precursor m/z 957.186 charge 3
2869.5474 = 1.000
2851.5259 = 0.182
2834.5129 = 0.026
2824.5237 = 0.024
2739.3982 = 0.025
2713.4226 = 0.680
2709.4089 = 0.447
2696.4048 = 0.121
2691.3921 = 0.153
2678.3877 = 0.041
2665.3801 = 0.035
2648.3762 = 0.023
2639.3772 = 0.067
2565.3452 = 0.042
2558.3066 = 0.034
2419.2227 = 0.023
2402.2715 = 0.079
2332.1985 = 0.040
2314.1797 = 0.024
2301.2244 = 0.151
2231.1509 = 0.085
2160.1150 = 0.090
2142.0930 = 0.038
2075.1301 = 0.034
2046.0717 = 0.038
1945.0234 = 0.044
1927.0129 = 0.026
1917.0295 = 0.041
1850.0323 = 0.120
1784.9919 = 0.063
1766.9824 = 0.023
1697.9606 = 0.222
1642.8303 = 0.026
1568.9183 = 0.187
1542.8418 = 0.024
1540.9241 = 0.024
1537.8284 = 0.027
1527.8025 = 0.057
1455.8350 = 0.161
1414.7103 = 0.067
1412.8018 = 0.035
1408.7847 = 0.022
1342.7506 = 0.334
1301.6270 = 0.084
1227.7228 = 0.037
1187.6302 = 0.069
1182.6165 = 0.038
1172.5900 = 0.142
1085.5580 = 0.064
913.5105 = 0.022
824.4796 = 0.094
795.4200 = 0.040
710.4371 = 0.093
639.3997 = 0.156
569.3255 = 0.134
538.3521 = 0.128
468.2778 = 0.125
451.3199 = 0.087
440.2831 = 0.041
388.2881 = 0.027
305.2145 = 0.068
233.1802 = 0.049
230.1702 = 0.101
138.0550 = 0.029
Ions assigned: 451.32 = y1, 538.35 = y2, 639.40 = y3, 710.44 = y4, 824.48 = y5, 1085.56 = y7, 1172.59 = y8, 1301.63 = y9, 1414.71 = y10, 1527.80 = y11, 1642.83 = y12, 2075.13 = y13, 2301.22 = y15, 2402.27 = y16, 468.28 = b1, 569.33 = b2, 795.42 = b4, 1227.72 = b5, 1342.75 = b6, 1455.84 = b7, 1568.92 = b8, 1697.96 = b9, 1784.99 = b10, 1945.02 = b11, 2046.07 = b12, 2160.12 = b13, 2231.15 = b14, 2332.20 = b15, 2419.22 = b16, 1766.98 = b10-H2O, 1927.01 = b11-H2O, 2142.09 = b13-H2O, 2314.18 = b15-H2O, 440.28 = a1, 1540.92 = a8, 1917.03 = a11, 2869.55 = prec, 305.21 = whole tag
Candidate: [TMTpro]-YTPEK[TMTpro]DILESC[Carbamidomethyl]TNATSK[TMTpro] 99%
Share of listed intensity explained: 63%
Bond coverage: 15 of 16
Observed mass: 2868.536 Da

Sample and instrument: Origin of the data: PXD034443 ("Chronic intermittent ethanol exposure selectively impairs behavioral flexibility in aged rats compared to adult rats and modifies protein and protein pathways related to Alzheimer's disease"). Source species: Rattus norvegicus. Conditions of this sample: material: hippocampus; time: young adult (8 weeks old at start); tmt mix: ethanol gavage and water gavage rats; fraction: 3. Digestion: trypsin. Instrument: Q Exactive HF.